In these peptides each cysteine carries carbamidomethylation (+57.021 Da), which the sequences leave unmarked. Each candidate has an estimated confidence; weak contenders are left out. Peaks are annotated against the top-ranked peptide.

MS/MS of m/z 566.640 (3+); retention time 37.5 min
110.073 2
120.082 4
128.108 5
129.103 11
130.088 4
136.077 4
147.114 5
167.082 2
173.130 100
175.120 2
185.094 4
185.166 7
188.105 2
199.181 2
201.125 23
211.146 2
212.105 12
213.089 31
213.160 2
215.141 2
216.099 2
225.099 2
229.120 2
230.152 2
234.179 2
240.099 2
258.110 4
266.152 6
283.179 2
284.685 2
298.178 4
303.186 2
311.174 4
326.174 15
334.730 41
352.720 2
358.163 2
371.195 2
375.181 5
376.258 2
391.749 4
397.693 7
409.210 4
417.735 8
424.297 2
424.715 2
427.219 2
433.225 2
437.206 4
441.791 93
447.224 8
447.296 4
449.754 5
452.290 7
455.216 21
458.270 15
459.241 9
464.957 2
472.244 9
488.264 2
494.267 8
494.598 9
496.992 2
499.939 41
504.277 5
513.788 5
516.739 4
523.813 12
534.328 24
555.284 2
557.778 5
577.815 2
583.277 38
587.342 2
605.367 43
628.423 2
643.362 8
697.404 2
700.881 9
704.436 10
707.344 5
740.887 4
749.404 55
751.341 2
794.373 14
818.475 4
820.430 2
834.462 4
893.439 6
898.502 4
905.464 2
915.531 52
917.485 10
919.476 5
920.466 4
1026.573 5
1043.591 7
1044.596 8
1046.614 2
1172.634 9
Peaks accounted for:
147.114	y1
376.258	y3
447.296	y4
534.328	y5
605.367	y6
303.186	y6^2
704.436	y7
352.720	y7^2
818.475	y8
915.531	y9
458.270	y9^2
1043.591	y10
1172.634	y11
643.362	y12^2
700.881	y13^2
749.404	y14^2
499.939	y14^3
201.125	b2
298.178	b3
129.103	y1-H2O
130.088	y1-NH3
898.502	y9-NH3
449.754	y9-NH3^2
1026.573	y10-NH3
513.788	y10-NH3^2
577.815	y11-H2O^2
740.887	y14-NH3^2
173.130	a2
185.094	int PD-CO
211.146	int IP
212.105	int PN
213.089	int PD
229.120	int DI
230.152	int TK
240.099	int EQ-H2O
258.110	int EQ
311.174	int PNV
326.174	int IPD
358.163	int DIE
371.195	int IEQ
455.216	int PDIE
583.277	int PDIEQ
1044.596	y10 13C
Candidate: SIPDIEQPNVASATKK (99%)
Formula: C73H124N20O26
Matched intensity: 62%
Cleavages seen: 13 of 15
Observed mass: 1696.898 Da
Order not shown by the fragments: S1-I2, T14-K15

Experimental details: In terms of species, the sample is from Homo sapiens. The technique used to fragment the peptides was HCD.